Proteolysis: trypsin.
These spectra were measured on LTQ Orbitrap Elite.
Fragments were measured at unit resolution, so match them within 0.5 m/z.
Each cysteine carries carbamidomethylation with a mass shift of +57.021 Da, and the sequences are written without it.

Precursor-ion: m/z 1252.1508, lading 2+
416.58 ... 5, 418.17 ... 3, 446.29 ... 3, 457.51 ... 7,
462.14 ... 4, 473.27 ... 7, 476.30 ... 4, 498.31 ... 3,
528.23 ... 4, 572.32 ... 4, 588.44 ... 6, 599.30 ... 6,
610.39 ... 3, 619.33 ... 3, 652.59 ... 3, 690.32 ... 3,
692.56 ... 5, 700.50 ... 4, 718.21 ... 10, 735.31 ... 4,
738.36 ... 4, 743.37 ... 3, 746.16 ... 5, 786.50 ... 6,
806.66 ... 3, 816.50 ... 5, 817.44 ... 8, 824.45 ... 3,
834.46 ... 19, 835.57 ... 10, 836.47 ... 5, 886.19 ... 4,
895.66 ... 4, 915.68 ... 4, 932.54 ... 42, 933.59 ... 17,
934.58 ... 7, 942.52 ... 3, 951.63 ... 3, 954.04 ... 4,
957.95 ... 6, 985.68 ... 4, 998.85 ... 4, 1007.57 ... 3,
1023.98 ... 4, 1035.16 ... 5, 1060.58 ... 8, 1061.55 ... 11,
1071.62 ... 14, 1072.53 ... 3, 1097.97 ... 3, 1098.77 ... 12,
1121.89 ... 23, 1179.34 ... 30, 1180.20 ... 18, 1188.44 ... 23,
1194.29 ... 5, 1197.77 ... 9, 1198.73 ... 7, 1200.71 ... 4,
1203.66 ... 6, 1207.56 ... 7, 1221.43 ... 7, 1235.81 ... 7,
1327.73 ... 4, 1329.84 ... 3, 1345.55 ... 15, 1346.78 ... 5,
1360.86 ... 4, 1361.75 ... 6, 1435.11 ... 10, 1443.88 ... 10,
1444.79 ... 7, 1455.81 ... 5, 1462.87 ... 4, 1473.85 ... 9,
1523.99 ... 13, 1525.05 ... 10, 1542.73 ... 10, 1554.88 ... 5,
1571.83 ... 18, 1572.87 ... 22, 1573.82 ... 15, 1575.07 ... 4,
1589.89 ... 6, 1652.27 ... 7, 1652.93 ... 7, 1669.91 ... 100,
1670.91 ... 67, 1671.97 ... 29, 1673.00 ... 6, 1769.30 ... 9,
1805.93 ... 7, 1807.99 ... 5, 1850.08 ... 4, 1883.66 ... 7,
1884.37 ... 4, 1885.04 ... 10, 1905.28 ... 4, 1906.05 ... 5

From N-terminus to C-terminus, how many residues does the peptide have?
22 residues in total.

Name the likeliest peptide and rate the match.
- VYVGAMNVPVEFHKPHVAAFYK | 99%

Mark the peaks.
- y4, 528.23
- y5, 599.30
- b7, 735.31
- b8-H2O, 816.50
- b8, 834.46
- y8, 932.54
- y8 M+1, 933.59
- y17 2+, 1007.57
- y9, 1060.58
- y19 2+, 1071.62
- b21 2+, 1179.34
- y10, 1197.77
- y10 M+1, 1198.73
- y11-NH3, 1327.73
- b13, 1443.88
- b13 M+1, 1444.79
- y12-H2O, 1455.81
- y12, 1473.85
- b14, 1571.83
- y13, 1572.87
- y13 M+1, 1573.82
- y14-NH3, 1652.93
- y14, 1669.91
- y14 M+1, 1670.91
- b16, 1805.93

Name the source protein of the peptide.
Large ribosomal subunit protein uL3m (Tb03.5L5.850, Q580R4), residues 185 to 206.

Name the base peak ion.
The m/z 1669.91 peak is y14, meaning the last 14 residues (PVEFHKPHVAAFYK), charge 1+.